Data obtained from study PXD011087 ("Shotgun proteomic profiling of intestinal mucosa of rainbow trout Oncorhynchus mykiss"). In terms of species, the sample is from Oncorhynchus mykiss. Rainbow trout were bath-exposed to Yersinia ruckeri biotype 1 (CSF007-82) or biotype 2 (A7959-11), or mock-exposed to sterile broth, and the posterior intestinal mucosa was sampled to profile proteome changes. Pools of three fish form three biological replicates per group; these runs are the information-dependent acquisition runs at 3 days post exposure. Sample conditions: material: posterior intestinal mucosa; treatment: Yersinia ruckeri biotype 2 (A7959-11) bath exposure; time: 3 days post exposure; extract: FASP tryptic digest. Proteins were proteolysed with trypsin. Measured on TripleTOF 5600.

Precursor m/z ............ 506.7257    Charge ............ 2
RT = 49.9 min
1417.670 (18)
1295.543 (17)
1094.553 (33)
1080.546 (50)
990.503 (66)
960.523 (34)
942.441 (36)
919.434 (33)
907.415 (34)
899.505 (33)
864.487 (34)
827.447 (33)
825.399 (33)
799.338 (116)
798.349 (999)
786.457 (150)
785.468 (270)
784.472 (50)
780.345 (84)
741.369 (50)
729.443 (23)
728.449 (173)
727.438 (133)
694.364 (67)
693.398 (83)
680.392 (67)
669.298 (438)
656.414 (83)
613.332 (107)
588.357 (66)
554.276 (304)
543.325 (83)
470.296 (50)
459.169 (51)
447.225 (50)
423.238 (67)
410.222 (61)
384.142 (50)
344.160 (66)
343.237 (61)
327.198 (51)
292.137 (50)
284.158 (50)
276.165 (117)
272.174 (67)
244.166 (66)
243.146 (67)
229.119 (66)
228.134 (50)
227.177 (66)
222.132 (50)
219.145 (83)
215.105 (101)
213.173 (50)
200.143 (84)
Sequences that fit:
  DVEDMFTR [near certain]
Modified residues: none; Elemental formula: C42H65N11O16S; Precursor mass error: +3.7 ppm; Bonds covered: 5 of 7; Observed mass: 1011.437 Da; Residues the ladder does not order: D1-V2, T7-R8
Labelled peaks:
b2: 215.11
int. VE: 229.12
y2: 276.17
y3: 423.24
b4: 459.17
y4: 554.28
y5: 669.30
y6-H2O: 780.35
y6: 798.35